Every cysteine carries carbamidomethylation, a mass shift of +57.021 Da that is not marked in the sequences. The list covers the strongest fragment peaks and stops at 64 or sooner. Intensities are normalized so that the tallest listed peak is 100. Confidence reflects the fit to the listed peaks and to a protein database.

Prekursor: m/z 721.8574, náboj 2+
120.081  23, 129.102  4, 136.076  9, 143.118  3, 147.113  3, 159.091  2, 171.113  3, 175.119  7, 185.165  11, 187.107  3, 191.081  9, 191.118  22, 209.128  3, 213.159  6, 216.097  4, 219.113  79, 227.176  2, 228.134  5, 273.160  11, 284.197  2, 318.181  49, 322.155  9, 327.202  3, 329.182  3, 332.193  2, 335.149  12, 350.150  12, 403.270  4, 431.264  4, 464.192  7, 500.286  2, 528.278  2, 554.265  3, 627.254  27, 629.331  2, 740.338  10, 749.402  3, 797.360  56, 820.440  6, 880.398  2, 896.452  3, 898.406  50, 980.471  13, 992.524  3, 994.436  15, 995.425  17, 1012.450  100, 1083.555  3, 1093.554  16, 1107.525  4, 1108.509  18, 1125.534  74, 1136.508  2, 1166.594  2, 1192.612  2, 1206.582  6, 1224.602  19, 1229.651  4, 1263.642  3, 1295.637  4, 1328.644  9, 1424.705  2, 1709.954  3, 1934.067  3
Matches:
- FAVLNTGIYECR (near certain)
Mods: only the fixed ones
Calculated monoisotopic mass: 1441.7024 Da
Precursor mass error: -1.5 ppm
Explained intensity: 83%
Bond coverage: 11 of 11
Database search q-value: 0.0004
Precursor neutral mass: 1441.700 Da
Ion assignments:
imm(F): 120.081
imm(Y): 136.076
int. AV-CO: 143.118
int. AV: 171.113
y1: 175.119
int. VL-CO: 185.165
a2: 191.118
int. VL: 213.159
int. NT: 216.097
b2: 219.113
int. LN: 228.134
int. AVL: 284.197
b3: 318.181
int. VLN: 327.202
int. LNT: 329.182
y2: 335.149
a4: 403.270
b4: 431.264
y3: 464.192
b5-NH3: 528.278
y9-H2O++: 554.265
y4: 627.254
b6-NH3: 629.331
y5: 740.338
y6: 797.360
y7-H2O: 880.398
y7: 898.406
y8-H2O: 994.436
y8-NH3: 995.425
y8: 1012.450
y9-H2O: 1107.525
y9-NH3: 1108.509
y9: 1125.534
y10-H2O: 1206.582
y10: 1224.602
y11: 1295.637

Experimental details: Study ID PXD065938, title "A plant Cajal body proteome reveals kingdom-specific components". The sample comes from Nicotiana benthamiana. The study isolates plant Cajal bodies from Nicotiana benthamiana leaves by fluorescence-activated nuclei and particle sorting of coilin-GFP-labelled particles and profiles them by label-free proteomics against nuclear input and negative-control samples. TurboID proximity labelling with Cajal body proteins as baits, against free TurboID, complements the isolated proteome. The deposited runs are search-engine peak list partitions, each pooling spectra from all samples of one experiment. Formaldehyde-fixed leaves; FANS then FAPS of CoilinA-GFP particles, ultracentrifugation; or TurboID biotin labelling with streptavidin enrichment. SDS-PAGE in-gel digestion, C18 StageTips; nanoLC-MS/MS on Exploris 480 (top20 HCD) or Q Exactive HF (top7). Sample conditions: material: leaf nuclear fractions and isolated Cajal bodies; extract: fluorescence-activated sorted nuclei and particles, crosslink reversed; method: label-free, Orbitrap Exploris 480, top20 HCD; pooled peak list. Enzyme: trypsin. Processing: isotope clusters collapsed and converted to charge 1; other peaks left as measured.